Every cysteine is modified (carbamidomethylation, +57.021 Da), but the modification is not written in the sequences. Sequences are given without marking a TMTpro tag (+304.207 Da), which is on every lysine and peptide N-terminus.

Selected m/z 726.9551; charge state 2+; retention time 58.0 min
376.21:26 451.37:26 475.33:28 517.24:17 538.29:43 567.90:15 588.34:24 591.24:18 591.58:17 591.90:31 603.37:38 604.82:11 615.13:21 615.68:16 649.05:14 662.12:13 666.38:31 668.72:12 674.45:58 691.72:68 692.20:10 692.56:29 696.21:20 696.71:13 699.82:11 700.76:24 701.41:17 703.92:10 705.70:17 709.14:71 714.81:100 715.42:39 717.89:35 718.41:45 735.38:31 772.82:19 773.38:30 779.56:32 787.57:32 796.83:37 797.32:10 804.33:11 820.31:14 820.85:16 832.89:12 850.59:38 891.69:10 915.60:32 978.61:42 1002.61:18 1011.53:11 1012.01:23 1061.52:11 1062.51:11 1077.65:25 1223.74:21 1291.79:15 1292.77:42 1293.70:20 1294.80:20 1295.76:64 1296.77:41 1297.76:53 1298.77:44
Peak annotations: y(1) at 451.37; y(2) at 538.29; y(3) at 666.38; y(4) at 779.56; y(5) at 850.59; y(6) at 978.61; y(7) at 1077.65; b(1) at 376.21; b(2) at 475.33; b(3) at 603.37; b(4) at 674.45; b(5) at 787.57; b(6) at 915.60; b(7) at 1002.61; p-H2O²⁺ at 717.89
Sequence: AVQALQSK, 99%
Formula: C52[13C]14H115N13[15N]4O18 | Precursor mass error: -0.0 ppm | Bonds covered: 7 of 7 | Residues the ladder does not order: none

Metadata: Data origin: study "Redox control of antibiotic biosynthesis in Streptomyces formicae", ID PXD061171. The sample is from Streptomyces formicae. The sample: material: whole-cell biomass; medium: SFM agar; time: 5 days growth. The protein sample was treated with trypsin for digestion. Recorded with CID fragmentation (instrument: Orbitrap Eclipse). MS2 resolution: low (0.5 m/z tolerance).